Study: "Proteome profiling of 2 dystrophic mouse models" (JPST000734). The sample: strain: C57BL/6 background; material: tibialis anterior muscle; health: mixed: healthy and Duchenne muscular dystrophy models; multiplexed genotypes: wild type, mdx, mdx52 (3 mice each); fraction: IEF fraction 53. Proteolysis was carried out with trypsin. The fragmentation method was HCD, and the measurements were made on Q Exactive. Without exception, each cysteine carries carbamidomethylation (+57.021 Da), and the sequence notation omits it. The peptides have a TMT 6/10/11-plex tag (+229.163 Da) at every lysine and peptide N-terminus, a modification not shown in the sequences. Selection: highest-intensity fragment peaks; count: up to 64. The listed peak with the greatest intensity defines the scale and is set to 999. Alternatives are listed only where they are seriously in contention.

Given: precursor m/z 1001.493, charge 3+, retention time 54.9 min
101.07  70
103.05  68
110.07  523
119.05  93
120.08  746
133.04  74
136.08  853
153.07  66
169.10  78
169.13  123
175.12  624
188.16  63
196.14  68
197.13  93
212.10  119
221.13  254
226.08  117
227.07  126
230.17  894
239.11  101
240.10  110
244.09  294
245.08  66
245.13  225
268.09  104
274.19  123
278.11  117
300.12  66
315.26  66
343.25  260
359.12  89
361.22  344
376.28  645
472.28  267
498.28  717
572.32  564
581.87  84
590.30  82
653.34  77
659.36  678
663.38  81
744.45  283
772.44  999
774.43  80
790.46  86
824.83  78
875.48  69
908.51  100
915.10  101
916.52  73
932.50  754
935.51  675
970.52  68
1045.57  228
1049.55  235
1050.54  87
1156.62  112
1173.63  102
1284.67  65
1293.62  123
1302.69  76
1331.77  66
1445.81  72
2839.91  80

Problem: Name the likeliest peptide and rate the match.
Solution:
1. LNDSLYNEDCTFQQLGTYIHSVR [99%]

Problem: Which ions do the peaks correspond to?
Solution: 101.07 = imm Q | 110.07 = imm H | 120.08 = imm F | 133.04 = imm C(cam) | 136.08 = imm Y | 175.12 = y1+ | 226.08 = internal NE-H2O | 227.07 = internal ED-H2O | 230.17 = intact tag | 244.09 = internal NE | 245.08 = internal ED | 274.19 = y2+ | 278.11 = internal YN | 315.26 = a1+ | 343.25 = b1+ | 359.12 = internal NED | 361.22 = y3+ | 498.28 = y4+ | 572.32 = b3+ | 659.36 = b4+ | 744.45 = a5+ | 772.44 = b5+ | 774.43 = y6+ | 875.48 = y7+ | 932.50 = y8+ | 935.51 = b6+ | 1045.57 = y9+ | 1049.55 = b7+ | 1156.62 = y10-NH3+ | 1173.63 = y10+ | 1284.67 = y11-NH3+ | 1293.62 = b9+

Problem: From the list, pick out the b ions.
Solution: b1, b3, b4, b5, b6, b7 and b9.

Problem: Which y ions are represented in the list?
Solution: y1, y2, y3, y4, y6, y7, y8, y9 and y10.